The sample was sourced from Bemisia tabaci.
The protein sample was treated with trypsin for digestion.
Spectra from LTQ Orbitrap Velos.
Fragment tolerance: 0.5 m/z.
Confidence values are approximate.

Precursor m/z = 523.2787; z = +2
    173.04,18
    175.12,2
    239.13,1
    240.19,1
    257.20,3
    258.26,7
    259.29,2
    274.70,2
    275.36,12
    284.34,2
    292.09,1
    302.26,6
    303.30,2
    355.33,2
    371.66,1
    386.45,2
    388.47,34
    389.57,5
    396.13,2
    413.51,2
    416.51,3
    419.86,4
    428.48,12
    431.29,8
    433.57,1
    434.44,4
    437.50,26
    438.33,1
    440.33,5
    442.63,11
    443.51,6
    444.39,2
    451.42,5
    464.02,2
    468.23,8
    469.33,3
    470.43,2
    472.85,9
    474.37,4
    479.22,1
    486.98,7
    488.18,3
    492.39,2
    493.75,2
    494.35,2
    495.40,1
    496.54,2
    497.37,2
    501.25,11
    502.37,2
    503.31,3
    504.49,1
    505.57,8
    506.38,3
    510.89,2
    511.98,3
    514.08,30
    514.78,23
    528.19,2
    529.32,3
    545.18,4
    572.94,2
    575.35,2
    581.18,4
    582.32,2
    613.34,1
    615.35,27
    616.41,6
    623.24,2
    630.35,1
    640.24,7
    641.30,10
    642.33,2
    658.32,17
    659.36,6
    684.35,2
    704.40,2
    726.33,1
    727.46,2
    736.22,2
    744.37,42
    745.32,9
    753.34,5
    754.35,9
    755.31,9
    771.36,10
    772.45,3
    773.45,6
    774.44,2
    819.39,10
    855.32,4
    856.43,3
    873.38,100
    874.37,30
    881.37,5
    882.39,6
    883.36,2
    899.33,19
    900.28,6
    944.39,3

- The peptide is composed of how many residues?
  It contains 9 residues.

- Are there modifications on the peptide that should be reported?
  No.

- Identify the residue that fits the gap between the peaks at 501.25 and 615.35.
  Spacing 114.10 -> asparagine (N), residue mass 114.04.

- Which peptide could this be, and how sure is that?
  TAEENIIQK
Confidence: secure, 99%

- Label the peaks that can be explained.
  173.04 -> b2 | 257.20 -> y2-H2O | 275.36 -> y2 | 302.26 -> b3 | 388.47 -> y3 | 389.57 -> y3 isotope | 431.29 -> b4 | 437.50 -> y7²⁺ | 472.85 -> y8²⁺ | 501.25 -> y4 | 502.37 -> y4 isotope | 514.08 -> prec-H2O²⁺ | 528.19 -> b5-NH3 | 545.18 -> b5 | 615.35 -> y5 | 616.41 -> y5 isotope | 640.24 -> b6-H2O | 641.30 -> b6-NH3 | 642.33 -> b6-NH3 isotope | 658.32 -> b6 | 659.36 -> b6 isotope | 744.37 -> y6 | 745.32 -> y6 isotope | 753.34 -> b7-H2O | 754.35 -> b7-NH3 | 771.36 -> b7 | 772.45 -> b7 isotope | 873.38 -> y7 | 874.37 -> y7 isotope | 881.37 -> b8-H2O | 882.39 -> b8-NH3 | 883.36 -> b8-NH3 isotope | 899.33 -> b8 | 900.28 -> b8 isotope | 944.39 -> y8